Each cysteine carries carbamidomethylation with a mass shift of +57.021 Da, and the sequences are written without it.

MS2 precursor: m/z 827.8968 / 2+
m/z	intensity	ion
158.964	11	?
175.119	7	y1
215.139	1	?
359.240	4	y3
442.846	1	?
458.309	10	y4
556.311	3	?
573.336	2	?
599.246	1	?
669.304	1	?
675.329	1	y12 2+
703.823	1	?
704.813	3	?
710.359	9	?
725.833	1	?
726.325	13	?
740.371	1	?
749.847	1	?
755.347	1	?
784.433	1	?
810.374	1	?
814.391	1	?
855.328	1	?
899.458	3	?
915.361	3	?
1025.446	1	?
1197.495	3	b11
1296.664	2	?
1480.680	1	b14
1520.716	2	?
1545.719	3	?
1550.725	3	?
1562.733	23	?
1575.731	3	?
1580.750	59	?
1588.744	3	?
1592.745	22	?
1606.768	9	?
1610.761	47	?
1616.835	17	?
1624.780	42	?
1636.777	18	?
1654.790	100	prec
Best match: FASPQLGNTQDVALR with a calcium ion in place of two protons (+37.947 Da) (unlocalised) - 35%
Neutral mass: 1653.779 Da

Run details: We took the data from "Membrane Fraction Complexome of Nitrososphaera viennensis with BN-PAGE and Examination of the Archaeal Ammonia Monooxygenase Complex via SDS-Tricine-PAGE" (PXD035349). In terms of species, the sample is from Nitrososphaera viennensis EN76. Peptides were generated by digestion with trypsin. Mass spectrometer: Q Exactive HF. Charge deconvolution was applied to those fragments whose charge was readable.